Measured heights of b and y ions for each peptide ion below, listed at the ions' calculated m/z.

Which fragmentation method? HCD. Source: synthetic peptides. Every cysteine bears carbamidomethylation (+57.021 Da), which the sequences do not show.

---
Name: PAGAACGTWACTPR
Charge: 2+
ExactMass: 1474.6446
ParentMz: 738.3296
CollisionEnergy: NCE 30
masses: [169.097, 175.119, 226.119, 272.172, 297.156, 368.193, 373.219, 528.224, 533.250, 604.287, 686.293, 790.366, 891.414, 943.409, 948.436, 1108.466, 1179.503, 1250.541, 1307.562, 1378.599]
heights: [41, 24, 67, 21, 59, 38, 13, 7, 18, 39, 5, 48, 31, 5, 100, 96, 74, 17, 58, 26]
ann: ["b2", "y1", "b3", "y2", "b4", "b5", "y3", "b6", "y4", "y5", "b8", "y6", "y7", "b10", "y8", "y9", "y10", "y11", "y12", "y13"]

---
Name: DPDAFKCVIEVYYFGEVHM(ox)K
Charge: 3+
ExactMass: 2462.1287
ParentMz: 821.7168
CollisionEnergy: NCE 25
masses: [147.113, 213.087, 294.148, 328.114, 358.673, 399.151, 417.676, 431.207, 432.208, 467.210, 513.739, 523.752, 530.276, 546.219, 588.274, 595.271, 637.808, 644.805, 659.318, 674.314, 709.326, 716.340, 719.340, 765.869, 800.871, 815.403, 863.408, 874.405, 895.418, 933.413, 959.466, 967.438, 1026.471, 1033.000, 1046.498, 1068.518, 1085.501, 1126.032, 1159.019, 1175.540, 1189.535, 1274.609, 1288.603, 1417.646, 1437.672]
heights: [8, 5, 24, 11, 3, 13, 3, 22, 14, 10, 22, 8, 17, 17, 100, 35, 92, 16, 11, 5, 10, 75, 46, 10, 22, 3, 83, 5, 5, 22, 6, 6, 83, 13, 14, 5, 16, 5, 6, 46, 49, 41, 11, 8, 16]
ann: ["y1", "b2", "y2", "b3", "y6++", "b4", "b7++", "y3", "y7++", "b8++", "y8++", "b9++", "y4", "b5", "b10++", "y9++", "b11++", "y10++", "y5", "b6", "y11++", "y6", "b12++", "y12++", "b13++", "y13++", "y7", "b14++", "y14++", "b8", "y15++", "b16++", "y8", "y16++", "b9", "y17++", "b18++", "y18++", "b19++", "b10", "y9", "b11", "y10", "y11", "b12"]

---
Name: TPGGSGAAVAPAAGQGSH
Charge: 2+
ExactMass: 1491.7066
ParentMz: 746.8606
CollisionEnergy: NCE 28
masses: [156.077, 199.108, 243.109, 256.129, 300.130, 313.151, 400.183, 428.189, 457.204, 485.210, 528.241, 556.247, 599.278, 627.284, 647.810, 696.337, 698.347, 724.337, 769.384, 795.374, 894.443, 937.474, 965.480, 1008.511, 1036.517, 1093.538, 1180.571, 1193.591, 1237.592, 1294.613, 1337.644]
heights: [26, 10, 8, 6, 15, 9, 11, 5, 4, 21, 15, 15, 22, 6, 1, 37, 27, 100, 22, 65, 25, 2, 21, 2, 6, 11, 5, 2, 3, 8, 2]
ann: ["y1", "b2", "y2", "b3", "y3", "b4", "b5", "y4", "b6", "y5", "b7", "y6", "b8", "y7", "y16++", "y17++", "b9", "y8", "b10", "y9", "y10", "b12", "y11", "b13", "y12", "y13", "y14", "b15", "y15", "y16", "b17"]

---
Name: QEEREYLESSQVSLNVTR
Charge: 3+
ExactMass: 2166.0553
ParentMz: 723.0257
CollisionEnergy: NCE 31
masses: [175.119, 276.167, 375.235, 418.183, 489.278, 539.246, 582.762, 602.362, 672.295, 689.394, 788.462, 835.358, 916.521, 948.442, 955.484, 1003.553, 1077.485, 1090.585, 1164.517, 1219.628, 1251.549]
heights: [26, 9, 4, 4, 17, 13, 9, 22, 13, 100, 57, 13, 17, 13, 4, 9, 22, 13, 9, 4, 4]
ann: ["y1", "y2", "y3", "b6++", "y4", "b8++", "b9++", "y5", "b5", "y6", "y7", "b6", "y8", "b7", "y16++", "y9", "b8", "y10", "b9", "y11", "b10"]